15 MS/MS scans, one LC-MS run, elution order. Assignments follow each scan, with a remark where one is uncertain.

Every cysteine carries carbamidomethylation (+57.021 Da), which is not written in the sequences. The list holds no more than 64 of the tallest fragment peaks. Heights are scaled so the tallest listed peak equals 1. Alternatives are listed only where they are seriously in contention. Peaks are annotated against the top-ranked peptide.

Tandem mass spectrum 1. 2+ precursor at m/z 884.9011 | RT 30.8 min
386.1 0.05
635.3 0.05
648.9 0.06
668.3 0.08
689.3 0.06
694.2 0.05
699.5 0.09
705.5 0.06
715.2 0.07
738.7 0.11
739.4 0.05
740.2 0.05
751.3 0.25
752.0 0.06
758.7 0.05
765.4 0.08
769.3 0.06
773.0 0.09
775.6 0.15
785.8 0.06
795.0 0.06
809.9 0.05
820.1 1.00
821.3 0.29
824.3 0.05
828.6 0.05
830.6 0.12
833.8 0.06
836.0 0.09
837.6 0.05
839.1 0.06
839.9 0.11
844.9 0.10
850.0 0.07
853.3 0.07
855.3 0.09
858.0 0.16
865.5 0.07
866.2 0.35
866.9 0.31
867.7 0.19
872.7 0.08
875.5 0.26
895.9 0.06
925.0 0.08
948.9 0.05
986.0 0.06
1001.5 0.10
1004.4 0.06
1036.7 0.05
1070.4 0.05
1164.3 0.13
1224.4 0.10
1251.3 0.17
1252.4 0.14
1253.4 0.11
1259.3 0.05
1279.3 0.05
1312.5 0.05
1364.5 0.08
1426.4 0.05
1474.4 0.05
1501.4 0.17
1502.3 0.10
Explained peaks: none
Best candidate: no reliable match

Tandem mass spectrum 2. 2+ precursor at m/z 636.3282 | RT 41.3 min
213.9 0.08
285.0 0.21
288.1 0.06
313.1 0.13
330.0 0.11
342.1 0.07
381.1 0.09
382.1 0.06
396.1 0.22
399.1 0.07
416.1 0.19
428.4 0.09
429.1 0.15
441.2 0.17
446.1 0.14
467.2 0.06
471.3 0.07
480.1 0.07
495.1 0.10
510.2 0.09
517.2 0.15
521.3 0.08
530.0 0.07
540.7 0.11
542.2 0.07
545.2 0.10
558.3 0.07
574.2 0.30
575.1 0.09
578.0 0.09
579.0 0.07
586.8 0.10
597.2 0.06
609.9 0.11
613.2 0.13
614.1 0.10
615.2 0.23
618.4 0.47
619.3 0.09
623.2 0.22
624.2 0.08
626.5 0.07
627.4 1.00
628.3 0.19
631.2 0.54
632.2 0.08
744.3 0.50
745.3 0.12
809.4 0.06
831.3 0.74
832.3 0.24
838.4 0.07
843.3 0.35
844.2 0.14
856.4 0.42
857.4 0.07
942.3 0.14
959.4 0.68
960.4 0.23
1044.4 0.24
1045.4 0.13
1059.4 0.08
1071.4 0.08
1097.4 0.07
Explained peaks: 213.9 (a2) | 285.0 (a3) | 288.1 (y2) | 313.1 (b3) | 399.1 (y3-NH3) | 416.1 (y3) | 471.3 (y8-H2O 2+) | 480.1 (y8 2+) | 495.1 (b5-H2O) | 626.5 (y5-H2O) | 627.4 (precursor-H2O 2+) | 838.4 (b8-H2O) | 856.4 (b8) | 857.4 (b8 13C) | 959.4 (y8) | 960.4 (y8 13C) | 1097.4 (b10)
Best candidate: LQAEADDLQIR (confidence 55%) / EVTVDPNTVAAR (confidence 5%)
The fragments do not clearly separate these candidates.

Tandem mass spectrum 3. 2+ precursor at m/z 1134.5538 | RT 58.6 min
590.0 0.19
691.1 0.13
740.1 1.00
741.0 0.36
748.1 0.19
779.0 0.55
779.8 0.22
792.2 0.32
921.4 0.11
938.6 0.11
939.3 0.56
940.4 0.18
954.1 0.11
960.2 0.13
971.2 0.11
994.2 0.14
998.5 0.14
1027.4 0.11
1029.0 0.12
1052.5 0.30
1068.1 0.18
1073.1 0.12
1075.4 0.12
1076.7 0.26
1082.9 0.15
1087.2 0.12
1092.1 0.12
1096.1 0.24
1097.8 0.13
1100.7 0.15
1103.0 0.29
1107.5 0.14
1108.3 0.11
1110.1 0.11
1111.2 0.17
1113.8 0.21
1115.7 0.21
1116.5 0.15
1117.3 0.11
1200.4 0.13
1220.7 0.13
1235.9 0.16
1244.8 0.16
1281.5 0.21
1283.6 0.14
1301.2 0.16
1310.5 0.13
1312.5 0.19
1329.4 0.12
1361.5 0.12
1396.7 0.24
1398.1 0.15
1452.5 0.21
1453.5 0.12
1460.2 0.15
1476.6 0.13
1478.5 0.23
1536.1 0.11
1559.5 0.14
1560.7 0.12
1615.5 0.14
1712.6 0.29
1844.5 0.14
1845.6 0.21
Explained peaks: 590.0 (y6) | 691.1 (y7) | 792.2 (y8) | 921.4 (y9-H2O) | 939.3 (y9) | 940.4 (y9 13C) | 1027.4 (b10-NH3) | 1052.5 (y10) | 1281.5 (y13) | 1312.5 (b13-NH3) | 1329.4 (b13) | 1452.5 (y15) | 1453.5 (y15 13C) | 1476.6 (b14) | 1559.5 (b15-H2O) | 1560.7 (b15-H2O 13C) | 1615.5 (y16) | 1712.6 (y17)
Best candidate: IVNDNPYGNGTAIFTTN[+0.9840]GATAR (confidence 40%)

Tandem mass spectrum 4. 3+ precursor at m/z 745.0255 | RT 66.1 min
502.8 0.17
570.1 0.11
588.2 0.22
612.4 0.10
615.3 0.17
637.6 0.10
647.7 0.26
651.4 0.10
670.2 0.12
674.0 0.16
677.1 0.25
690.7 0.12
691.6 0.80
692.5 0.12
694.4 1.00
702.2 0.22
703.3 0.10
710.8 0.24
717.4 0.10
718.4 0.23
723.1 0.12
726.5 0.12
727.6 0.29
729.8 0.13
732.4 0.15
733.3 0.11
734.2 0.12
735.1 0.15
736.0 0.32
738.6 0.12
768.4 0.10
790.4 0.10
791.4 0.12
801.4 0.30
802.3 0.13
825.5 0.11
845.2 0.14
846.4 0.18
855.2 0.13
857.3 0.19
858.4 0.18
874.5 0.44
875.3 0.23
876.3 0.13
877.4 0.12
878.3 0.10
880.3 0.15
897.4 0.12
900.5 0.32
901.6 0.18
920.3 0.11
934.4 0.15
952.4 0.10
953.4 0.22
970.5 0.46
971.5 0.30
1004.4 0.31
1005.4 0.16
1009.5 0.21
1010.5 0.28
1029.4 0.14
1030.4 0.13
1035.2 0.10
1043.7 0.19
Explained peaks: 615.3 (y5) | 651.4 (b5) | 677.1 (y12 2+) | 736.0 (b13-H2O 2+) | 791.4 (y14 2+) | 857.3 (y7) | 880.3 (b7) | 934.4 (b16 2+) | 1004.4 (y8) | 1005.4 (y8 13C) | 1043.7 (b18 2+)
Best candidate: YETEKNN[+0.9840]GAGYFLEHLAFK selected as M+1 (confidence 80%) / YETEKN[+0.9840]NGAGYFLEHLAFK selected as M+1 (confidence 5%)

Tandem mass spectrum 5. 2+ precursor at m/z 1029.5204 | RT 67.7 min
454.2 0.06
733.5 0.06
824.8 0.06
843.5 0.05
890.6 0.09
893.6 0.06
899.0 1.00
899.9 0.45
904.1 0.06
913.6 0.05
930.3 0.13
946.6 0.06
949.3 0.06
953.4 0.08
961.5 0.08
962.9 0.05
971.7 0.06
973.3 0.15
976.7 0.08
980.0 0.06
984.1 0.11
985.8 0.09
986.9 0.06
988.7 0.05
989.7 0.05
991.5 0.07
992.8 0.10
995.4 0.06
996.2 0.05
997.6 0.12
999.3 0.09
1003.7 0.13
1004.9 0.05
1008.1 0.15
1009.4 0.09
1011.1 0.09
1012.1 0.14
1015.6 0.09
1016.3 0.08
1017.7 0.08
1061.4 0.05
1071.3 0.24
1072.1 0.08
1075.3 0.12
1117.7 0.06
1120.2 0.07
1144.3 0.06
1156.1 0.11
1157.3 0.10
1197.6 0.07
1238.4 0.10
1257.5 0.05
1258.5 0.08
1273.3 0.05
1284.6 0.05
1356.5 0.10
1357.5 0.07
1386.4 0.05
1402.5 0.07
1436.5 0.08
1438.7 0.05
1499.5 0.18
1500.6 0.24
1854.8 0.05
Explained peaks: 454.2 (y4) | 843.5 (y8) | 899.0 (y18 2+) | 913.6 (b9) | 997.6 (y10-H2O) | 1015.6 (y10) | 1197.6 (b12-NH3) | 1257.5 (y12) | 1438.7 (b15-H2O) | 1499.5 (y15)
Best candidate: FLPTVGGQLETAGQGFSYGK selected as M+1 (confidence 70%)

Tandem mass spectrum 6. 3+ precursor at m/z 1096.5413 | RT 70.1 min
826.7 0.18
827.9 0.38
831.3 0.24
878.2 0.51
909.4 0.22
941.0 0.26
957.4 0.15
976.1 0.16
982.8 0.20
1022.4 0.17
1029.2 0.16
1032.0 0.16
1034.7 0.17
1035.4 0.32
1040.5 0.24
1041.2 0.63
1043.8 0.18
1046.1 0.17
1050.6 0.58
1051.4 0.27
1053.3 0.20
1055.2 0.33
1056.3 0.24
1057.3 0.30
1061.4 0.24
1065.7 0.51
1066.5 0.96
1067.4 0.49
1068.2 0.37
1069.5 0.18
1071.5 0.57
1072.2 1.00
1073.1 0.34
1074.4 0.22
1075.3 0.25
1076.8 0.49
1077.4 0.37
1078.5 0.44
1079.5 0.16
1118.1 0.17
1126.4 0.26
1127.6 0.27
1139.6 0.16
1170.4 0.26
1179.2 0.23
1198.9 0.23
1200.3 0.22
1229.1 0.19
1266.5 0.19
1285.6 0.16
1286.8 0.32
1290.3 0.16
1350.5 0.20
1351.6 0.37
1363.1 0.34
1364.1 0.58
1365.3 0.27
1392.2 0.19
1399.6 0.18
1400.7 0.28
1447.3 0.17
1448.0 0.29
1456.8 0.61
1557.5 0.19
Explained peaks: none
Best candidate: unknown

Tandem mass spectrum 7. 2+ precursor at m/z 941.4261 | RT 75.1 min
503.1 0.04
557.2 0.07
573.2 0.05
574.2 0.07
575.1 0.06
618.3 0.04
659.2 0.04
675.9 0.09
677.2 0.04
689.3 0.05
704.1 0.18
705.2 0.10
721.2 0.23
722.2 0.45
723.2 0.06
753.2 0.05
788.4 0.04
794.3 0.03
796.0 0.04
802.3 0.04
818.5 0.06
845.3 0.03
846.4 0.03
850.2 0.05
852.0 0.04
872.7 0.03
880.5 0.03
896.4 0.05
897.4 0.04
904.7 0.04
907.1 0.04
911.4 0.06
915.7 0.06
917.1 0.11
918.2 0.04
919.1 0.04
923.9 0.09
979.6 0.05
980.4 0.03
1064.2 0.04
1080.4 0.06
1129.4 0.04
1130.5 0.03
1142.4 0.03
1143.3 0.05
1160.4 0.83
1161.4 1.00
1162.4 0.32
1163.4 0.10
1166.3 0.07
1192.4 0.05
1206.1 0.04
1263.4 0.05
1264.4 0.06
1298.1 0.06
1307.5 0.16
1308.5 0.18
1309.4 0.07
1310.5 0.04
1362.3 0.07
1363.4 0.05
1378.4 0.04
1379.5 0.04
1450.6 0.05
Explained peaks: 503.1 (b4) | 557.2 (b5-NH3) | 574.2 (b5) | 704.1 (b6-NH3) | 705.2 (b6-NH3 13C) | 721.2 (b6) | 753.2 (y7) | 1129.4 (b10) | 1130.5 (b10 13C) | 1161.4 (y11) | 1162.4 (y11 13C) | 1308.5 (y12) | 1309.4 (y12 13C) | 1379.5 (y13) | 1450.6 (y14)
Best candidate: NMWAAFPPDVGGN[+0.9840]VDYK (confidence 85%)
PTMs: deamidation on N13
Formula: C86H120N20O26S
Error: -1.4 ppm
Share of listed intensity explained: 40%

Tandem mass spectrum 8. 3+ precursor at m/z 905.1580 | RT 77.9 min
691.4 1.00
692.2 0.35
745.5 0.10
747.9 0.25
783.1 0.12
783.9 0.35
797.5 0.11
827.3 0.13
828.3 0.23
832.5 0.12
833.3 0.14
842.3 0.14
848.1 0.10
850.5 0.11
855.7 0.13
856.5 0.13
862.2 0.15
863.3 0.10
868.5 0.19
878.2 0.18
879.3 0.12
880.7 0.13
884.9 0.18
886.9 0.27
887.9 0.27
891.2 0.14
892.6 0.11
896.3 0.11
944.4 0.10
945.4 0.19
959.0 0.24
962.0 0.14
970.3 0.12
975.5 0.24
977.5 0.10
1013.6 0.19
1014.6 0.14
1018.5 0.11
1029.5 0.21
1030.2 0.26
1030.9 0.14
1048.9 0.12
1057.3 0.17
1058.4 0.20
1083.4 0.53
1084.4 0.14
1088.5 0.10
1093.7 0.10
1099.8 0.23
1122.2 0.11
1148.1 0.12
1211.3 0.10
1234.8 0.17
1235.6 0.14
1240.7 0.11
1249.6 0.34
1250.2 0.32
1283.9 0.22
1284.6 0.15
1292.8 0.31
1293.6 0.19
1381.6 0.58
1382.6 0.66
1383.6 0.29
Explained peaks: none
Best candidate: no peptide assigned

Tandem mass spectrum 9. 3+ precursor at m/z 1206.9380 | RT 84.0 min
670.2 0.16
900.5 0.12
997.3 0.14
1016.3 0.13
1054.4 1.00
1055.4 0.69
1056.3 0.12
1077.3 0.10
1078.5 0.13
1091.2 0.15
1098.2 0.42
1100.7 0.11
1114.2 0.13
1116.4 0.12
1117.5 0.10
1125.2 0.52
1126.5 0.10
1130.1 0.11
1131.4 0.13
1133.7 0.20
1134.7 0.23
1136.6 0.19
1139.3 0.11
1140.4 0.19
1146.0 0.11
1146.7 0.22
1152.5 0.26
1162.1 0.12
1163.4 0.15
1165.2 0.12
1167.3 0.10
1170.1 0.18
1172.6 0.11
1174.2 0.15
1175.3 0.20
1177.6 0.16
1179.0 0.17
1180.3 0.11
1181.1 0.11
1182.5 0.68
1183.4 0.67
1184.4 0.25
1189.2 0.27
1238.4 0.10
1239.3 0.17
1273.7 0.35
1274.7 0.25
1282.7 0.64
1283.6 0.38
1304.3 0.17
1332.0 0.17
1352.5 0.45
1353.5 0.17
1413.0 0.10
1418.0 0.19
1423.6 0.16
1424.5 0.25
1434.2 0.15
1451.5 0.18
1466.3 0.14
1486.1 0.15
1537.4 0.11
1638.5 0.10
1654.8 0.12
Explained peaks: 670.2 (y5) | 900.5 (b8) | 1054.4 (y9) | 1055.4 (y9 13C) | 1098.2 (b19 2+) | 1125.2 (y10) | 1133.7 (b20 2+) | 1162.1 (b21 2+) | 1182.5 (y11) | 1273.7 (b24-H2O 2+) | 1282.7 (b24 2+) | 1352.5 (y13) | 1353.5 (y13 13C) | 1423.6 (y14) | 1451.5 (b12)
Best candidate: ISNLKENTLYQFQVSAMNIAGLGAPSTVSECFK selected as M+1 (confidence 90%)
PTMs: only the fixed ones
Formula: C159H253N41O51S2
Share of listed intensity explained: 42%

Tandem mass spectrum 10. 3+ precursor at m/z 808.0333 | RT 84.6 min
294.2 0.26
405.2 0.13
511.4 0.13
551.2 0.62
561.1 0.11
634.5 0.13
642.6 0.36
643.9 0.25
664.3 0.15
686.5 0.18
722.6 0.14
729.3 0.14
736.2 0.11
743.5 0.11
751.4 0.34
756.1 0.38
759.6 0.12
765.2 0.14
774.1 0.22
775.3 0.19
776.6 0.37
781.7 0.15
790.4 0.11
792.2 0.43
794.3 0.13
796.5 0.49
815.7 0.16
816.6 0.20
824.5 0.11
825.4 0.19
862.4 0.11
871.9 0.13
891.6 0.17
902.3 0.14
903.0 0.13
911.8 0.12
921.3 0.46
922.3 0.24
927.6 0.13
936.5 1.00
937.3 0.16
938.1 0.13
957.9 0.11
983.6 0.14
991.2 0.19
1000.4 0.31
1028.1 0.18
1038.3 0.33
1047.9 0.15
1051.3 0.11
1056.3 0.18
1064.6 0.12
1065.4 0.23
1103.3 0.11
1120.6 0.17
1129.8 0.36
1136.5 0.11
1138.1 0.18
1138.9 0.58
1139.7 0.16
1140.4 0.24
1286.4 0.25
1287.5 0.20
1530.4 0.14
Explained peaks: 294.2 (y2) | 511.4 (y8 2+) | 551.2 (y4) | 561.1 (b12-H2O 2+) | 642.6 (y10 2+) | 643.9 (b13 2+) | 664.3 (y5) | 751.4 (y12 2+) | 756.1 (b15-H2O 2+ or b9-H2O) | 765.2 (b15 2+) | 774.1 (b9) | 792.2 (y6) | 815.7 (b16 2+ or y13-H2O 2+) | 825.4 (y13 2+) | 921.3 (b10) | 922.3 (b10 13C) | 936.5 (b18 2+) | 1000.4 (b19 2+) | 1047.9 (y18 2+) | 1136.5 (y9) | 1286.4 (b13) | 1287.5 (b13 13C)
Best candidate: AGAEGSSN[+0.9840]VFSMFDQTQIQEFK (confidence 70%)

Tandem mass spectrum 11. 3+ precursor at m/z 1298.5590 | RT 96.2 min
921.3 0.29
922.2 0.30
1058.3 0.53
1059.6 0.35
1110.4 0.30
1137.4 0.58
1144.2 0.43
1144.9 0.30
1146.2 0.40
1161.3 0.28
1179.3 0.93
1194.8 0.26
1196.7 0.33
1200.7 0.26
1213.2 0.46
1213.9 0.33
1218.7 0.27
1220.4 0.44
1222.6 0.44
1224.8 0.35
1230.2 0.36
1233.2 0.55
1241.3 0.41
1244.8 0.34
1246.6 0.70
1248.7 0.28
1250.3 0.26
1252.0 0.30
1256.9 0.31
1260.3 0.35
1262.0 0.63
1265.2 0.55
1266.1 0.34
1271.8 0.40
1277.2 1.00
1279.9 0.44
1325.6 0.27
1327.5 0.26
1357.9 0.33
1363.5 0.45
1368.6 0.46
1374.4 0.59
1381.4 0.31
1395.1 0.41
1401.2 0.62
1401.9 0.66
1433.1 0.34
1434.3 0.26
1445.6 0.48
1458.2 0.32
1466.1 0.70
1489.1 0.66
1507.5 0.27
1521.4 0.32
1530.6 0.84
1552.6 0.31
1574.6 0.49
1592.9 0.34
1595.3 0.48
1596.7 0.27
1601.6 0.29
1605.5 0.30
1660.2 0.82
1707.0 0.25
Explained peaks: 921.3 (y7) | 1144.9 (y17 2+) | 1194.8 (y18 2+) | 1250.3 (y19-H2O 2+) | 1279.9 (b20 2+) | 1327.5 (y20 2+) | 1401.2 (y21 2+) | 1466.1 (y22 2+) | 1530.6 (y23 2+) | 1592.9 (y12)
Best candidate: VEEAFEEEEFHEVQEYFEEEEFHEVEEFIR selected as M+1 (confidence 75%)

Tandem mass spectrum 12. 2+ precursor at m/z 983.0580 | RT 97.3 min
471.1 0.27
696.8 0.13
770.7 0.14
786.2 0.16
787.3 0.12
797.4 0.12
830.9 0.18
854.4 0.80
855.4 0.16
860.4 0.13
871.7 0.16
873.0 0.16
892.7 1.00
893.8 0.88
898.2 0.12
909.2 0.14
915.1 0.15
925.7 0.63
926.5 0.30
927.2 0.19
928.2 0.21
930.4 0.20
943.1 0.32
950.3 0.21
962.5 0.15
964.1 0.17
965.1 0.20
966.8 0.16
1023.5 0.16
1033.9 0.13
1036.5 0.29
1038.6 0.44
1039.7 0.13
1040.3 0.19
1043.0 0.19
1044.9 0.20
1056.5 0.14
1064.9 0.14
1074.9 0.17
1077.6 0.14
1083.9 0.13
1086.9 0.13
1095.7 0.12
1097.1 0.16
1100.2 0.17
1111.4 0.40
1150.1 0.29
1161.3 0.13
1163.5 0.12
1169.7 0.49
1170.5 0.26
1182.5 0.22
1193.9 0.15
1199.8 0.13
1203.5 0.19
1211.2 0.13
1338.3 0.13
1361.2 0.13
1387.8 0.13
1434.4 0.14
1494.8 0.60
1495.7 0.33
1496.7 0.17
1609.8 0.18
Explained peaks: 471.1 (b4) | 854.4 (y8) | 855.4 (y8 13C) | 909.2 (b8-H2O) | 925.7 (y9) | 926.5 (y9 13C) | 927.2 (b8) | 1038.6 (y10) | 1039.7 (y10 13C) | 1040.3 (b9) | 1111.4 (b10) | 1169.7 (y11) | 1170.5 (y11 13C) | 1494.8 (y14) | 1495.7 (y14 13C) | 1609.8 (y15)
Best candidate: INQDPQ[+0.9840]VMLAPLISIALK (confidence 85%)
PTMs: deamidation on Q6
Formula: C89H153N21O26S
Error: -0.1 ppm
Share of listed intensity explained: 37%

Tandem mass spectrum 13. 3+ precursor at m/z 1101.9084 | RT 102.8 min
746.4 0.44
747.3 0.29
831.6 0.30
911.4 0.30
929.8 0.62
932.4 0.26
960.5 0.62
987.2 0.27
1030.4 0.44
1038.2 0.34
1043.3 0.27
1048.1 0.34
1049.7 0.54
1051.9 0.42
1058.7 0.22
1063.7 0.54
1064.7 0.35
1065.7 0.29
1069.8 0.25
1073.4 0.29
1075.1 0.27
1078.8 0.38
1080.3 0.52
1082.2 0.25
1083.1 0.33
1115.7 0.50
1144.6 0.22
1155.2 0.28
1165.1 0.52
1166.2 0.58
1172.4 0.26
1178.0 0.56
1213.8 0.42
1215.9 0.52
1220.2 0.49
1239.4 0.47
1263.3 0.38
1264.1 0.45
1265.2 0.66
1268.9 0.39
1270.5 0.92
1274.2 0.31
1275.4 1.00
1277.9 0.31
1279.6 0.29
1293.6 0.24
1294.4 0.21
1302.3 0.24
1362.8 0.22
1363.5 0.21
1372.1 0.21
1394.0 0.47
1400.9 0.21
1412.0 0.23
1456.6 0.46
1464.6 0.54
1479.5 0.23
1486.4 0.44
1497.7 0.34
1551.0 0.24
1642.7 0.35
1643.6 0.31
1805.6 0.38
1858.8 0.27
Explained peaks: 746.4 (y7) | 960.5 (y9) | 1069.8 (y20 2+) | 1073.4 (y10) | 1080.3 (b19 2+) | 1115.7 (b20 2+) | 1144.6 (y11) | 1172.4 (b21 2+) | 1213.8 (b22-H2O 2+) | 1220.2 (y23 2+) | 1279.6 (b23 2+) | 1293.6 (b12 or y24 2+) | 1362.8 (b13-H2O) | 1400.9 (y13) | 1464.6 (y27 2+) | 1497.7 (y14) | 1642.7 (b15) | 1643.6 (b15 13C)
Best candidate: LVYPPFFMGLGASVYYPQQAITIAQITGEK selected as M+1 (confidence 55%) / LVYPPFFMGLGASVYYPQQ[+0.9840]AITIAQITGEK (confidence 20%) / LVYPPFFMGLGASVYYPQ[+0.9840]QAITIAQITGEK (confidence 15%)

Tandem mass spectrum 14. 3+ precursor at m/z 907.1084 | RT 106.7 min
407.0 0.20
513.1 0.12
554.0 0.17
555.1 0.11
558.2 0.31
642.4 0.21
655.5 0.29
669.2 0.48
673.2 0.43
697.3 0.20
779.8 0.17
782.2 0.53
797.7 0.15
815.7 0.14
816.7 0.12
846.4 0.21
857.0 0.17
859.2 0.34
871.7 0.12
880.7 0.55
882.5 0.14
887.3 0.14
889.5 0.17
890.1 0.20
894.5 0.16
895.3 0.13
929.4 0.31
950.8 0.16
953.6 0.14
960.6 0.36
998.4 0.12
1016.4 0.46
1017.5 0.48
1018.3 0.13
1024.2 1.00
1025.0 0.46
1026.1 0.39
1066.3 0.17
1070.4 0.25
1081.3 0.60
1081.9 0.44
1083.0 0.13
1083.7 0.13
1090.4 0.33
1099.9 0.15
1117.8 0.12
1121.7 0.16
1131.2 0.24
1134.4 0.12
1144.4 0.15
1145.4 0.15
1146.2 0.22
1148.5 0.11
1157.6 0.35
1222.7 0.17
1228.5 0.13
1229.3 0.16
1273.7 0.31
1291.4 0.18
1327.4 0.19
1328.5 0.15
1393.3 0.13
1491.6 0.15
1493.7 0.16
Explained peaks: 407.0 (y3) | 558.2 (b5) | 655.5 (b13-H2O 2+) | 669.2 (y5) | 673.2 (b6) | 782.2 (y6) | 889.5 (y15 2+) | 929.4 (y7) | 960.6 (b18-H2O 2+) | 998.4 (y8-H2O) | 1016.4 (y8) | 1024.2 (y18 2+) | 1070.4 (b10) | 1081.3 (y19 2+) | 1083.7 (b20 2+) | 1131.2 (y20 2+) | 1144.4 (y9) | 1157.6 (b21 2+) | 1222.7 (b22 2+) | 1228.5 (b12) | 1291.4 (y10) | 1491.6 (y12)
Best candidate: IMTLVDPN[+0.9840]GQGTVTFQSFIDFMTR (confidence 90%) / IMTLVDPNGQ[+0.9840]GTVTFQSFIDFMTR (confidence 5%)
The peaks do not settle the modification site.
PTMs: deamidation on N8
Formula: C121H187N29O38S2
Error: +0.0 ppm
Share of listed intensity explained: 45%

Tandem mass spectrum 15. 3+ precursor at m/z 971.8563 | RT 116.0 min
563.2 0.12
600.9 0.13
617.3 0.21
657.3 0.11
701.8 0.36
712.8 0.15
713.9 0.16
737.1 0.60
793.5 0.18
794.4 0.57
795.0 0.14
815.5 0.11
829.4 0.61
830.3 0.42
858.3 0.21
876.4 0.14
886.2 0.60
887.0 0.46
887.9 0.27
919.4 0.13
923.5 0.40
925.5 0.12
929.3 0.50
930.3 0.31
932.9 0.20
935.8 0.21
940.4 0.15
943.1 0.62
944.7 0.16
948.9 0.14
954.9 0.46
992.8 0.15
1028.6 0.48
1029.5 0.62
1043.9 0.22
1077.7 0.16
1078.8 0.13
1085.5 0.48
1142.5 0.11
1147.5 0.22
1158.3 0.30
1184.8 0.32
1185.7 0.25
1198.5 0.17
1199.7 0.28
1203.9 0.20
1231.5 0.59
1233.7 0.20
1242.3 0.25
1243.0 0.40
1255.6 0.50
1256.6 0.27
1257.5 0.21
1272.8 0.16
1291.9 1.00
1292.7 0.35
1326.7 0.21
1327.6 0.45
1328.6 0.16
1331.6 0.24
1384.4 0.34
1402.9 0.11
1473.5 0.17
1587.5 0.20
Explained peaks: 737.1 (b15 2+) | 829.4 (b17 2+) | 858.3 (b18 2+) | 876.4 (y19 2+) | 886.2 (b19 2+) | 929.3 (y9) | 930.3 (y9 13C) | 943.1 (b20 2+) | 992.8 (b21 2+) | 1028.6 (y10) | 1029.5 (b10-H2O) | 1085.5 (b23 2+) | 1198.5 (y12) | 1242.3 (b26 2+) | 1255.6 (y13) | 1256.6 (y13 13C) | 1291.9 (b27 2+) | 1326.7 (y14) | 1327.6 (b28 2+) | 1331.6 (b13) | 1473.5 (b15)
Best candidate: VAGMLQNFEGNAVAAIAGGLVDAEALVALK selected as M+1 (confidence 90%)
PTMs: none
Formula: C129H214N34O40S
Share of listed intensity explained: 45%

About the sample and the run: Enzyme used for proteolysis: trypsin. Fragmented using CID. The fragment scans are low resolution (about ±0.5 m/z).